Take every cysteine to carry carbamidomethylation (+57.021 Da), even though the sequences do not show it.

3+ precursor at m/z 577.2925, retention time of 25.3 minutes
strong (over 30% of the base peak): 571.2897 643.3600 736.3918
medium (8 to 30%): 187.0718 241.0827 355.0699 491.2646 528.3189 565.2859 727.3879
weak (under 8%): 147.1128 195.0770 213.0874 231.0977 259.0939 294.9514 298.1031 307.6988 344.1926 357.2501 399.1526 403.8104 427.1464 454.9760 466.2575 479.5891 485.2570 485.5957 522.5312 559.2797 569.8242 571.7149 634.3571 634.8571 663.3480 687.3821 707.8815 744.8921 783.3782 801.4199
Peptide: EEGEETGLRDEKPIK
Reliability: 0.99
Competing matches: n/a
Mods: none
Monoisotopic mass: 1728.8530 Da
Mass error: +1.5 ppm
Backbone bonds with an ion: 7 of 14
Species: Homo sapiens
Observed mass: 1728.856 Da
Assignments: 147.1128 [y1 +K], 357.2501 [y3 +PI], 307.6988 [y5^2 +EK], 528.3189 [y9^2], 643.3600 [y11^2 +ET], 707.8815 [y12^2 +E], 736.3918 [y13^2 +G], 491.2646 [y13^3], 259.0939 [b2 +EE], 634.3571 [y11-H2O^2], 727.3879 [y13-H2O^2], 241.0827 [b2-H2O], 298.1031 [b3-H2O], 427.1464 [b4-H2O], 783.3782 [b14-H2O^2], 231.0977 [a2], 571.2897 [precursor-H2O^3], 187.0718 [EG internal], 634.8571 [y11-H2O^2 M+1]

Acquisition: Sample species: Homo sapiens. Fragmentation type: HCD.